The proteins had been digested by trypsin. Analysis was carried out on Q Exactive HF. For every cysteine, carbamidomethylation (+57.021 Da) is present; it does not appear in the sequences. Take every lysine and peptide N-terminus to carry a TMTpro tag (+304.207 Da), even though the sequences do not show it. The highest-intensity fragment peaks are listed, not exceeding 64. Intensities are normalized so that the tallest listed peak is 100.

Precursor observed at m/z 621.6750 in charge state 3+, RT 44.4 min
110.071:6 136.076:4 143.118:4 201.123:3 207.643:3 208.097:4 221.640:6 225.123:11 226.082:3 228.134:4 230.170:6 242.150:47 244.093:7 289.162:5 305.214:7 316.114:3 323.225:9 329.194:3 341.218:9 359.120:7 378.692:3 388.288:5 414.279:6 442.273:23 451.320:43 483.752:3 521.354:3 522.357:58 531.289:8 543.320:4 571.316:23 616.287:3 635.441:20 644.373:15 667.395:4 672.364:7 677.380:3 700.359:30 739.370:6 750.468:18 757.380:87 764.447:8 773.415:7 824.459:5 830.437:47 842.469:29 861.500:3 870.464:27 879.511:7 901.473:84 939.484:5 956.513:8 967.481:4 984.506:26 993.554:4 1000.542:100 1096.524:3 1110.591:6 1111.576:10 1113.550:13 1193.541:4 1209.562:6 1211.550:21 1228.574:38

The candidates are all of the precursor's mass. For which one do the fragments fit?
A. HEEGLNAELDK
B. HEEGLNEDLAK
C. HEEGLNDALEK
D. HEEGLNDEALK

B fits best.

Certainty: 99%
Labelled peaks: b(4) 757.380; y(2) 522.357; y(1) 451.320; b(8) 1228.574; b(3) 700.359; a(5) 842.469; b(5) 870.464; b(6) 984.506; b(2) 571.316; b(1) 442.273; b(8)-NH3 1211.550; y(3) 635.441; y(4) 750.468; b(7) 1113.550; a(6) 956.513; y(5) 879.511; cleaved tag 305.214; NE internal 244.093; a(3) 672.364; NED internal 359.120; b(4)-H2O 739.370; imm(H) 110.071; a(1) 414.279; b(1)^2+ 221.640; a(2) 543.320; y(6) 993.554; LN internal 228.134; b(6)-NH3 967.481; y(5)-H2O 861.500; b(6)-H2O^2+ 483.752; b(7)-NH3 1096.524; NE-H2O internal 226.082; EEG internal 316.114